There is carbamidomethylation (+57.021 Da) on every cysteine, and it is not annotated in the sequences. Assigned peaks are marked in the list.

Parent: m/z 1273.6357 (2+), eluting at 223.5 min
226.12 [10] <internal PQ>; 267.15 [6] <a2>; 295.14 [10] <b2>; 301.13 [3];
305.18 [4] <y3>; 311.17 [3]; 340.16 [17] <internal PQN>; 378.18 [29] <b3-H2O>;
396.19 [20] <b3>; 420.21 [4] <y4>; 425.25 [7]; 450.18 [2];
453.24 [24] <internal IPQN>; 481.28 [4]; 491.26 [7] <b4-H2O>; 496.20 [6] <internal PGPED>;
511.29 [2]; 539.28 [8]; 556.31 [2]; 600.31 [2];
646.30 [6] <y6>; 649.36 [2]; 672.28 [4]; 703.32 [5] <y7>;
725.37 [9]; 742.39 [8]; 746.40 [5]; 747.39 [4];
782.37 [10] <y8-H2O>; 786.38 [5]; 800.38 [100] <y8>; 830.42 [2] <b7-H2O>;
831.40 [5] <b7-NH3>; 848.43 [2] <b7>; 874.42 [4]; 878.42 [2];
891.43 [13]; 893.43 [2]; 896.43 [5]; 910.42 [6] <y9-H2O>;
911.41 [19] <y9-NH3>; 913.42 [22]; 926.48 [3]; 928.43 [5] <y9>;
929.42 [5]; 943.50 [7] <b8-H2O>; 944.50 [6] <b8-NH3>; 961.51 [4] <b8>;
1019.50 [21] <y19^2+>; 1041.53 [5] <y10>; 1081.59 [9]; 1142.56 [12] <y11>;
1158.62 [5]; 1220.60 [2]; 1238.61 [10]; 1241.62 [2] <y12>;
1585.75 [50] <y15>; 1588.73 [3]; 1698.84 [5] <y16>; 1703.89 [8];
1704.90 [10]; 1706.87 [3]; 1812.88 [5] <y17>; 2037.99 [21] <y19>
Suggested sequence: FFTIPQNLPCSVTLQPGPEDTGK 99%
Modified residues: only the fixed ones; Formula: C114H176N28O36S; Precursor error: +1.8 ppm; Matched intensity: 71%; Organism: Homo sapiens; Residues whose order the peaks leave open: P5-Q6, P9-S11, P18-E19, T21-K23

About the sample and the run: In terms of species, the sample is from Homo sapiens. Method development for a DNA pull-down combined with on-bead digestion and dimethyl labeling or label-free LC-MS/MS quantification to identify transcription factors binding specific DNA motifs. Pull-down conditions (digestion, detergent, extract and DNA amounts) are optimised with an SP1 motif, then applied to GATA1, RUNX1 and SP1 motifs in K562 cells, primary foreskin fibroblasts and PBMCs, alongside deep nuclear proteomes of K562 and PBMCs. Conditions of this sample: material: peripheral blood mononuclear cell nuclear extract; treatment: none (nuclear proteome); extract: nuclear extract, FASP digest; method: label-free, SAX fractionation; fraction: SAX pH 6. The data were collected using HCD fragmentation.